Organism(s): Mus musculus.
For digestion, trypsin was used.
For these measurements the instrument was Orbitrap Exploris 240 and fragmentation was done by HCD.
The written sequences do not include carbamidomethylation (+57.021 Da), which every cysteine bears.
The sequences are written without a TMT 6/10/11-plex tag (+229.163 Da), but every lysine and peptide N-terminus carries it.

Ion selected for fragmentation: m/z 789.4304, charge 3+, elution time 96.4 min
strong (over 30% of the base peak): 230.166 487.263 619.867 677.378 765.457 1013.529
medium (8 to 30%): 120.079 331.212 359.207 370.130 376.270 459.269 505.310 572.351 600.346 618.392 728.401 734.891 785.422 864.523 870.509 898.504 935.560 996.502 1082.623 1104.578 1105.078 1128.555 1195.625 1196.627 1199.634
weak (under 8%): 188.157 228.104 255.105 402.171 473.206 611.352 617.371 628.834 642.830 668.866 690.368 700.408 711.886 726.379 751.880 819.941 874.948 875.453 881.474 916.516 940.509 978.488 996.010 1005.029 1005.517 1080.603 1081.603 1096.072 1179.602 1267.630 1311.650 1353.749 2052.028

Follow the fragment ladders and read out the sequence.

From precursor m/z 789.4304 and charge 3+, the neutral mass comes to 2365.269 Da.

Start at 19.018 (water plus a proton) and follow the y series from the C-terminus:
y1 376.270: +357.252 = K(+229.16)
y2 505.310: +129.040 = E
y3 618.392: +113.082 = L/I
y4 765.457: +147.065 = F
y5 864.523: +99.066 = V
y6 935.560: +71.037 = A
y7 1082.623: +147.063 = F
y9 1353.749: +271.126 = perhaps D + R (order unknown)
Last y ion to whole peptide (MH+): 1012.53 = unidentified residues

b ions: N-terminus first, starting mass one proton (1.007):
b1 359.207: +358.200 = E with the terminal +229.16
b2 487.263: +128.056 = Q
b3 600.346: +113.083 = L/I
b4 728.401: +128.055 = Q
b5 785.422: +57.021 = G
b6 898.504: +113.082 = L/I
b7 1013.529: +115.025 = perhaps D
b8 1128.555: +115.026 = D

Joining the ladders at b 1128.555 and y 1082.623: 156.11 = R

These steps get as far as EQLQGL[gap 115.025]DRFAVFLEK, leaving the gaps open. I and L are not distinguished.

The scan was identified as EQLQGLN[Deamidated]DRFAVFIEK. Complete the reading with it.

115.025 Da is N[Deamidated], whose residues add up to 115.027.
Peptide mass: 2365.305 Da (calculated).

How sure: 99%
Peak annotations: F immonium (120.079), cleaved tag (230.166), a1 (331.212), b1 (359.207), y1 (376.270), a2 (459.269), b2 (487.263), y2 (505.310), a3 (572.351), b3 (600.346), y8-NH3(2+) (611.352), y3 (618.392), y8(2+) (619.867), b9(2+) (642.830), y9-NH3(2+) (668.866), y9(2+) (677.378), a4 (700.408), y10-NH3(2+) (726.379), b4 (728.401), y10(2+) (734.891), b11(2+) (751.880), y4 (765.457), b5 (785.422), y12(2+) (819.941), y5 (864.523), a6 (870.509), b13(2+) (874.948), y13-NH3(2+) (875.453), b6-NH3 (881.474), b6 (898.504), y6 (935.560), y14(2+) (940.509), b15(2+) (996.010), b7-NH3 (996.502), b7 (1013.529), y7 (1082.623), b8 (1128.555), b9-NH3 (1267.630), y9 (1353.749)